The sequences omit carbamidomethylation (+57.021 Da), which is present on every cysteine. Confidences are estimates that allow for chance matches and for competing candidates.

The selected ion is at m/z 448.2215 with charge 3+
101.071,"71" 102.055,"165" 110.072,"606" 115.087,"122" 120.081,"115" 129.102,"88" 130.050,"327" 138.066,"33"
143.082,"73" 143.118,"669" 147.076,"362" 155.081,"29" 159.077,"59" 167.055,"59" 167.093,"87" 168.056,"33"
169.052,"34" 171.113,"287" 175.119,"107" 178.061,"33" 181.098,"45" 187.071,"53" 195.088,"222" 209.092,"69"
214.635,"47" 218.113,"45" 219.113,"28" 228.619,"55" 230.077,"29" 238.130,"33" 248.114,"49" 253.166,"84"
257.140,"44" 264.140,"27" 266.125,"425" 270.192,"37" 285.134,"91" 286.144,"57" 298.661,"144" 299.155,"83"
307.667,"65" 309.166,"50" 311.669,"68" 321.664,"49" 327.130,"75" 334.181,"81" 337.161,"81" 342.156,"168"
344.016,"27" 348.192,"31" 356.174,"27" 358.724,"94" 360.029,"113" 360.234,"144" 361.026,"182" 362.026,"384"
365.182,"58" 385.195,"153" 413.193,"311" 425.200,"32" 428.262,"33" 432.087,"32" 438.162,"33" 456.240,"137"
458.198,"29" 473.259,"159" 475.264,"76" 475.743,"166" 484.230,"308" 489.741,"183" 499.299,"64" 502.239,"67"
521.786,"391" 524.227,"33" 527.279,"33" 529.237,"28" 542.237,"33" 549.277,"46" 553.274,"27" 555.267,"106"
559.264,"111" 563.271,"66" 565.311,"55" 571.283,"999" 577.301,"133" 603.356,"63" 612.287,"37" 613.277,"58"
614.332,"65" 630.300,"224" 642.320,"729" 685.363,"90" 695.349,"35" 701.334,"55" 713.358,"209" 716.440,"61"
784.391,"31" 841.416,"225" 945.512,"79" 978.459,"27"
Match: LRDADAAAGHFAQ (prob. 0.99)
PTMs: none
Chemical formula: C57H87N19O19
Matched intensity: 50%
Cleavages seen: 9 of 12
Protein match: Soluble lytic murein transglycosylase SdpA (sdpA, A0A0H3C7P1)
Position in protein: 353-365
Measured neutral mass: 1341.643 Da
Annotated peaks:
101.071  imm Q
110.072  imm H
120.081  imm F
130.050  y1-NH3
147.076  y1
218.113  y2
253.166  b2-NH3
266.125  internal AGH
270.192  b2
286.144  b5²⁺
321.664  b6²⁺
337.161  internal AAGH
342.156  internal GHF
356.174  internal HFA
365.182  y3
413.193  internal AGHF
458.198  internal RDAD
484.230  y4-H2O
489.741  b10²⁺
502.239  y4
542.237  y5-NH3
553.274  b5-H2O
559.264  y5
563.271  b11²⁺
571.283  b5
613.277  y6-NH3
630.300  y6
642.320  b6
685.363  a7
695.349  b7-H2O
701.334  y7
713.358  b7
784.391  b8
841.416  b9

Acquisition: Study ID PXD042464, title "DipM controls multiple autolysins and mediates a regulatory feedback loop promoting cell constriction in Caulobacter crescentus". The sample under study is from Caulobacter vibrioides. The sample: strain: NA1000 derivative; material: cells; extract: anti-FLAG co-immunoprecipitation after formaldehyde crosslinking. Digested with trypsin. Setup: Q Exactive Plus, HCD.